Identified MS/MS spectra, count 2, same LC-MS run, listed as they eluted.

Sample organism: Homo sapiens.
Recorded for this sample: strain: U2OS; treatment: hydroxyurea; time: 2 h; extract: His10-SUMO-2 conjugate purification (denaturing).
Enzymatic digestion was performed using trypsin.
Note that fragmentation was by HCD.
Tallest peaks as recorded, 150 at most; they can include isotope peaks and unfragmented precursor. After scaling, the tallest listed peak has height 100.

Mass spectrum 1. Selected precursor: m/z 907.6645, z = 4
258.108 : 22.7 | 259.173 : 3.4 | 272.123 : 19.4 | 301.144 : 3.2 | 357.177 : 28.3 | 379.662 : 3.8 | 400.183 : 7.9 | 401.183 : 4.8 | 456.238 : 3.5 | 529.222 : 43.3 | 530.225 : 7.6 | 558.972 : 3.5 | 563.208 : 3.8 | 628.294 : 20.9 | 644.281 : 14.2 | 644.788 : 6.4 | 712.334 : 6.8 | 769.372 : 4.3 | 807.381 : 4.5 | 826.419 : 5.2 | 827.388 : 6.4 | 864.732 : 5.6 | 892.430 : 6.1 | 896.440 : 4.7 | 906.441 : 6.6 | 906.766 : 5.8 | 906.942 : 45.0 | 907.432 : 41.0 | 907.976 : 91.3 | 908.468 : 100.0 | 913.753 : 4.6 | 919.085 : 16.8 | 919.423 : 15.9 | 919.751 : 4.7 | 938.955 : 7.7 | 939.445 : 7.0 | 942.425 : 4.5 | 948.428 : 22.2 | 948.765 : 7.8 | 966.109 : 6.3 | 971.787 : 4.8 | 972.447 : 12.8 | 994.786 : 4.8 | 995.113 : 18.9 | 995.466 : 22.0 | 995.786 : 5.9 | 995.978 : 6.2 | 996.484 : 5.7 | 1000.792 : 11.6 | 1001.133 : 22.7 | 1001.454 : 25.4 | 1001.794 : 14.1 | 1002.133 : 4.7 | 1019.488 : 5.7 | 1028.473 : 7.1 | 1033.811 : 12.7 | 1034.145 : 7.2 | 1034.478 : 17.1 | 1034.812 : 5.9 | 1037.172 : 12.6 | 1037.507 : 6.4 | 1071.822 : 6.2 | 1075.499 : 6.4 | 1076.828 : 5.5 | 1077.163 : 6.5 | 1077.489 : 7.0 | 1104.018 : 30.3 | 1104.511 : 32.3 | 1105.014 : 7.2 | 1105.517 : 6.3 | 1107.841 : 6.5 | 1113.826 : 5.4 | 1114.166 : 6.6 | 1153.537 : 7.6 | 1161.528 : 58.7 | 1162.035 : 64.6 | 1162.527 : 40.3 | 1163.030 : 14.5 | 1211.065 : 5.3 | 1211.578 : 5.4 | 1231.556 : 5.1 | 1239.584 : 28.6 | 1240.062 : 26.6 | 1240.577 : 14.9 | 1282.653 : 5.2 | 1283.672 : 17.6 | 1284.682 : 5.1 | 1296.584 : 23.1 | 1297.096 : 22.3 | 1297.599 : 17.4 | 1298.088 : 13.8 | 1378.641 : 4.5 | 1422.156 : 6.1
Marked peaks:
995.47	y9+
938.96	y17++
1075.50	y19++ +C[Carbamidomethyl]L
1104.02	y20++ +G
1161.53	y21++ +D
1211.07	y22++ +V
1239.58	y23++ +G
1296.58	y24++ +N
864.73	y24+++
919.09	y25+++ +Y
971.79	y27+++ +AS
1000.79	y28+++ +S
1033.81	y29+++ +V
1076.83	y30+++ +E
272.12	b2+ +[Carbamyl]-EV
400.18	b3+ +Q
529.22	b4+ +E
628.29	b5+ +V
258.11	internal QE
357.18	internal VQE
530.23	b4+ iso1
919.42	y25+++ iso1
919.75	y25+++ iso2
1001.13	y28+++ iso1
1034.15	y29+++ iso1
1034.48	y29+++ iso2
1034.81	y29+++ iso3
1077.16	y30+++ iso1
1077.49	y30+++ iso2
1104.51	y20++ iso1
1105.01	y20++ iso2
1105.52	y20++ iso3
1162.04	y21++ iso1
1162.53	y21++ iso2
1163.03	y21++ iso3
1297.10	y24++ iso1
1297.60	y24++ iso2
Match: [Carbamyl]-EVQEVSASYNGVDGC[Carbamidomethyl]LSSTLEHQVASHHQSSNK - high, 90%
Mass error: -0.1 ppm

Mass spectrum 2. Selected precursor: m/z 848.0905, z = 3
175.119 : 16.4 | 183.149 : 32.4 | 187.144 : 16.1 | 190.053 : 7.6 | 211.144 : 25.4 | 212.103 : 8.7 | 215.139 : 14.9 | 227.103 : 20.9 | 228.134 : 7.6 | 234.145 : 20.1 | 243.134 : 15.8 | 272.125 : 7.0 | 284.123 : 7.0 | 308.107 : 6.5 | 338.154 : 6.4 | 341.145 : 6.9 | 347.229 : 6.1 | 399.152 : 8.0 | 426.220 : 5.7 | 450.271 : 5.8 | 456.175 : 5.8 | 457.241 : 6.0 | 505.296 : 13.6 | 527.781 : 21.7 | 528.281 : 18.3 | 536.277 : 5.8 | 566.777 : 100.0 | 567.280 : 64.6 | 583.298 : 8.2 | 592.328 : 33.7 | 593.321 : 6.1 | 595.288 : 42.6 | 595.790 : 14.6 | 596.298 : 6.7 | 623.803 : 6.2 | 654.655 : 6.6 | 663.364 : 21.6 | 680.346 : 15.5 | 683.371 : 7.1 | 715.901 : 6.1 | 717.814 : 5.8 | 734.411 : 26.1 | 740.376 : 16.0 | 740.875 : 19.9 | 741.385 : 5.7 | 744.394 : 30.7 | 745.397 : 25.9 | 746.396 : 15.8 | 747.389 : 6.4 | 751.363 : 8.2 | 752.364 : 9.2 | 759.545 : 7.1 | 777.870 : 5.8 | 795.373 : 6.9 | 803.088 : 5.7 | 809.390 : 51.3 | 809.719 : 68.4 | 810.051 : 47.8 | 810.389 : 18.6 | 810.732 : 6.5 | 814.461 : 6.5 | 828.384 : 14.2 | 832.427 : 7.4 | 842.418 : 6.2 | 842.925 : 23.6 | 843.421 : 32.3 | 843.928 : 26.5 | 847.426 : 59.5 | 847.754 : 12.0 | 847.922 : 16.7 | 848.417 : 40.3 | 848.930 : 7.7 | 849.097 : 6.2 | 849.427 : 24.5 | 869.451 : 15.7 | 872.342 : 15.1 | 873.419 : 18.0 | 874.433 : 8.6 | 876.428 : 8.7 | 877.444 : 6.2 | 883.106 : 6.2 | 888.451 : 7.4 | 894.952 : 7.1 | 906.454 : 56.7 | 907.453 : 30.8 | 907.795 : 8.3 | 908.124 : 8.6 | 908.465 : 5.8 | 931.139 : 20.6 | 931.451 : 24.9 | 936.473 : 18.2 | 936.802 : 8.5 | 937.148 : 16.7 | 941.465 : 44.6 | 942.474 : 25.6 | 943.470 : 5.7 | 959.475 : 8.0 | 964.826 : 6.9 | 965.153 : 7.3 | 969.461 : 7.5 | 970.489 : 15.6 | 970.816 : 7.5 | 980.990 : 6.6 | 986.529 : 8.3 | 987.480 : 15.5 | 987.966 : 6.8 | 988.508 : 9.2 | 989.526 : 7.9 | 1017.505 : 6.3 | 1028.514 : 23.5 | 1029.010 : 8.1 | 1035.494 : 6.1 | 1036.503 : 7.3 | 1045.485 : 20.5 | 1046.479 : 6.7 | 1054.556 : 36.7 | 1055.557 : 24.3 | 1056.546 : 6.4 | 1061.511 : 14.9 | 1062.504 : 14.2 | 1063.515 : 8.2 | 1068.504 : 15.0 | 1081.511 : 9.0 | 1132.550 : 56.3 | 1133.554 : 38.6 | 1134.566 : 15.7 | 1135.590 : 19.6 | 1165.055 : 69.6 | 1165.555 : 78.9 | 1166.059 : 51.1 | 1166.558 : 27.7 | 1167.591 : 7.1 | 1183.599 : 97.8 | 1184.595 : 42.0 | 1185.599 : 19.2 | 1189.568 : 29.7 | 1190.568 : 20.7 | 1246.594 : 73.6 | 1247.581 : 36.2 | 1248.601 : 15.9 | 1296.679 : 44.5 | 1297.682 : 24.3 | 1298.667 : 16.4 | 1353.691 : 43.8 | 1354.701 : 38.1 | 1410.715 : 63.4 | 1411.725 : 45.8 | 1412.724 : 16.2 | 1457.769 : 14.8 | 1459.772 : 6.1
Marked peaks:
234.15	y2+ +SK
347.23	y3+ +I
505.30	y5+ +GT
592.33	y6+ +S
663.36	y7+ +A
734.41	y8+ +A
906.45	y10+ +GD
1035.49	y11+ +E
1132.55	y12+ +P
566.78	y12++
1189.57	y13+ +G
595.29	y13++
1246.59	y14+ +G
623.80	y14++
680.35	y15++ +L
272.13	b3+ +[Acetyl]-ATG
828.38	b8+
941.47	b9+ +I
1054.56	b10+ +L
527.78	b10++
1183.60	b11+ +E
1296.68	b12+ +L
1353.69	b13+ +G
1410.72	b14+ +G
888.45	y10-H2O+
583.30	b11-H2O++
931.45	b19-H2O++
842.42	precursor-NH3+++
187.14	internal TI-CO
212.10	internal GGP
215.14	internal TI
227.10	internal PE
228.13	internal LGG
243.13	internal LE
284.12	internal GPE
341.15	internal GGPE
399.15	internal PEGD
528.28	b10++ iso1
567.28	y12++ iso1
595.79	y13++ iso1
907.45	y10+ iso1
942.47	b9+ iso1
943.47	b9+ iso2
1036.50	y11+ iso1
1055.56	b10+ iso1
1133.55	y12+ iso1
1134.57	y12+ iso2
1184.60	b11+ iso1
1185.60	b11+ iso2
1190.57	y13+ iso1
1297.68	b12+ iso1
1354.70	b13+ iso1
1411.73	b14+ iso1
1412.72	b14+ iso2
Match: [Acetyl]-ATGADVRDILELGGPEGDAASGTISK - very high, 99%
Mass error: -2.4 ppm